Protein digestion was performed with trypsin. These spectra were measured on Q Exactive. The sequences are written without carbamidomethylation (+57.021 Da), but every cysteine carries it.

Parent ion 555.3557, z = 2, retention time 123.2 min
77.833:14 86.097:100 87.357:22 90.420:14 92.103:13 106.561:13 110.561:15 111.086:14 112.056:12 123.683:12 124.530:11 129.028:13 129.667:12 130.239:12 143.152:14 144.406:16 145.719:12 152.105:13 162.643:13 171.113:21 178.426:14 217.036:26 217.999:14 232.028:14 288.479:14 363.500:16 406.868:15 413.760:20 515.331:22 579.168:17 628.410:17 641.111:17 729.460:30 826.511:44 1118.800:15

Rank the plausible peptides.
LGLPTINLLR (99%)

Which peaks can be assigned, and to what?
86.097 [immonium L/I], 171.113 [b2], 413.760 [y7(2+)], 515.331 [y4], 628.410 [y5], 729.460 [y6], 826.511 [y7]

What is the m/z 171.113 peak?
The ion b2 accounts for m/z 171.113: the first 2 residues (LG), charge 1+.

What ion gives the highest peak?
The signal at m/z 86.097 corresponds to immonium L/I, namely the immonium ion of leucine or isoleucine.

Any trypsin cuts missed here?
Zero.

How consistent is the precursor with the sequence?
Calculated m/z: 555.3557; error: 0.0 ppm.